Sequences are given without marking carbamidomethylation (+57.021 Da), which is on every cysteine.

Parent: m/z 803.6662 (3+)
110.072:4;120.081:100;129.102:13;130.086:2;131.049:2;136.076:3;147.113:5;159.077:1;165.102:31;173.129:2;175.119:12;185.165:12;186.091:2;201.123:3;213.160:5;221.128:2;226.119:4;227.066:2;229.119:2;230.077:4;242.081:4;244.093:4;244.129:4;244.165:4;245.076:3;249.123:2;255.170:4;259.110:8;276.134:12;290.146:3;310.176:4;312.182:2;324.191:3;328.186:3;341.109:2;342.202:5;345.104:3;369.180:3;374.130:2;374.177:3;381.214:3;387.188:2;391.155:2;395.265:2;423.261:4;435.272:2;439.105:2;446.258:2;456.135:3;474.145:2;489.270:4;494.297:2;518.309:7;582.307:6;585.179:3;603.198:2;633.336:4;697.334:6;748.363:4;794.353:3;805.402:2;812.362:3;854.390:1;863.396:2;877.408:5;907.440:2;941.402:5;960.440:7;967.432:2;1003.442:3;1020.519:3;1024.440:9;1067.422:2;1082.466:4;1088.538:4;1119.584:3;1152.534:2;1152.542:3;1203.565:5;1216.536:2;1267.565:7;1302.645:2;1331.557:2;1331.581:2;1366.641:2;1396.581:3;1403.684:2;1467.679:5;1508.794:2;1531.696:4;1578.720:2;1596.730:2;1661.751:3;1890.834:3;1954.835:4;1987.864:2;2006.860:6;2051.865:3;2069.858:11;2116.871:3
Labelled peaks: 175.119 y1+; 435.272 y3+; 582.307 y4+; 697.334 y5+; 812.362 y6+; 941.402 y7+; 1216.536 y9+; 1331.557 y10+; 276.134 b2+; 518.309 y4-CH4SO+; 633.336 y5-CH4SO+; 748.363 y6-CH4SO+; 794.353 y6-H2O+; 877.408 y7-CH4SO+; 1024.440 y8-CH4SO+; 1152.534 y9-CH4SO+; 1267.565 y10-CH4SO+; 1467.679 y12-CH4SO+; 1596.730 y13-CH4SO+; 1954.835 y16-CH4SO+; 2069.858 y17-CH4SO+; 259.110 b2-NH3+; 603.198 b5-NH3+; 345.104 internal DND; 474.145 internal DNDE; 120.081 imm F
Proposed peptide: FQDNDEETVDKM(+15.99)EDDM(+15.99)FLR (confidence 99%)
Mods: oxidation on M12 and oxidation on M16; Monoisotopic mass: 2407.9784 Da; Matched intensity: 46%; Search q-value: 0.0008; Order taken from the database: F1-Q2, D3-V9, K11-M12, F17-L18

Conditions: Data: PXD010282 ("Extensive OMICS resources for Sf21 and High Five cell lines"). Species in the dataset: Spodoptera frugiperda and Trichoplusia ni. Recorded for this sample: strain: Sf21; material: cells; extract: tryptic peptides, high pH reversed-phase prefractionated; method: MaxQuant Andromeda peak list, HCD FTMS. The sample was digested using trypsin. Fragments with a clear isotope pattern were recalculated as singly charged ions.